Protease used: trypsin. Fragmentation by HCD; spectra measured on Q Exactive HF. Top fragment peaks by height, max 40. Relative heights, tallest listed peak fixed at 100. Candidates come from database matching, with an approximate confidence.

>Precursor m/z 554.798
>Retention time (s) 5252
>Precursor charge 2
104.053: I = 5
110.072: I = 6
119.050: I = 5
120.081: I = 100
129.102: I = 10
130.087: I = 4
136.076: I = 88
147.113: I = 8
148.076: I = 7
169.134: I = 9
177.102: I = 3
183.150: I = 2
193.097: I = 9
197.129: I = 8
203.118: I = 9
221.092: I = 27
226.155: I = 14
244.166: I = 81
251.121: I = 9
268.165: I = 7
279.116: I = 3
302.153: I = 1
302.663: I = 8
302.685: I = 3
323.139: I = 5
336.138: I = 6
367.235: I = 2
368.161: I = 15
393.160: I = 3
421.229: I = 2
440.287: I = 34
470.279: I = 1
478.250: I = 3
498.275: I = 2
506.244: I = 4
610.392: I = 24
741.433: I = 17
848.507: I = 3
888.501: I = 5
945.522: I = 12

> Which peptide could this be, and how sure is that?
YGFMGIPVPK
P(correct): 0.99
Other contenders: nothing close

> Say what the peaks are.
104.053 is Imm-M | 120.081 is Imm-F | 129.102 is y1-H2O | 130.087 is y1-NH3 | 136.076 is Imm-Y | 147.113 is y1 | 169.134 is int PV-CO | 193.097 is a2 | 197.129 is int PV | 221.092 is b2 | 226.155 is y2-H2O | 244.166 is y2 | 251.121 is int FM-CO | 268.165 is int GIP | 279.116 is int FM | 302.153 is int MGI | 336.138 is int GFM | 367.235 is int GIPV | 368.161 is b3 | 393.160 is int GFMG | 440.287 is y4 | 610.392 is y6 | 741.433 is y7 | 888.501 is y8 | 945.522 is y9

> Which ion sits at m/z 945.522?
m/z 945.522 represents y9, namely the last 9 residues (GFMGIPVPK), charge 1+.